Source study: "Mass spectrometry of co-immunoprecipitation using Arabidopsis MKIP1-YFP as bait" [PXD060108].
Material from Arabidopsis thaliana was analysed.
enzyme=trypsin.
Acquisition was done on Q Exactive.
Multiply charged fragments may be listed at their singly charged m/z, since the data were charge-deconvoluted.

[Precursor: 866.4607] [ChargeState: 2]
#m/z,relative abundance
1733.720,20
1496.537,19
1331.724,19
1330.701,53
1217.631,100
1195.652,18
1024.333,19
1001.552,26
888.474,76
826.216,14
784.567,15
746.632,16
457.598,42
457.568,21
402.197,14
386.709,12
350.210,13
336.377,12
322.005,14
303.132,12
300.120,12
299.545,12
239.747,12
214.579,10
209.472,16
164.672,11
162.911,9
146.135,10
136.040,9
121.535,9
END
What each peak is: 888.474 y(9) | 1001.552 y(10) | 1217.631 y(12) | 1330.701 y(13) | 303.132 b(4) | 402.197 b(5)
Match: GSASVISELSAANADVLK (90%)
Modifications: none
Formula: C73H126N20O28
Monoisotopic mass: 1730.9050 Da
Mass error: +1.0 ppm
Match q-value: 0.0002
Measured neutral mass: 1730.907 Da
Residues the ladder does not order: G1-S4, S7-E8, S10-K18